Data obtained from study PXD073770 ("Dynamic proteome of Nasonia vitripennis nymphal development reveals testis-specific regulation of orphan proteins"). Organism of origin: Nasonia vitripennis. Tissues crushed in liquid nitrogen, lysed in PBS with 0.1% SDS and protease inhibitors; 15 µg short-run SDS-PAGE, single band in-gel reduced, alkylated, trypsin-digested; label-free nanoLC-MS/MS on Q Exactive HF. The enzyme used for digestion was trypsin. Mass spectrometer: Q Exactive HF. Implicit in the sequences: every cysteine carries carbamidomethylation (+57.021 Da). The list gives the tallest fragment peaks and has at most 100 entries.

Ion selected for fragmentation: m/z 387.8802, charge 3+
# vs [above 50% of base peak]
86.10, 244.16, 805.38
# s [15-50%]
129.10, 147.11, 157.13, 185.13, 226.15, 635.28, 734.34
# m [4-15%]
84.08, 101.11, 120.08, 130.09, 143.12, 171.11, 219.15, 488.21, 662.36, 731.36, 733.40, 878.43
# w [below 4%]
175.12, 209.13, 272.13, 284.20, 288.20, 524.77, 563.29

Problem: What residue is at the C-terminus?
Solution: That is lysine (K).

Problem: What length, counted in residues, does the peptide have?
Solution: Residues: 10.

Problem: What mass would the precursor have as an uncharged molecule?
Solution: First m/z − 1.00728, then × 3: 1160.619 Da.

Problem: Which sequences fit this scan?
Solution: IAVFSERDPK - confident, 99%

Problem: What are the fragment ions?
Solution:
mz,ion
84.08,imm(K-NH3)
86.10,imm(L/I)
101.11,imm(K)
120.08,imm(F)
129.10,y1-H2O
130.09,y1-NH3
143.12,internal AV-CO
147.11,y1
157.13,a2
171.11,internal AV
185.13,b2
226.15,y2-H2O
244.16,y2
272.13,internal RD
284.20,b3
488.21,internal SERD
524.77,y9++
731.36,y6
878.43,y7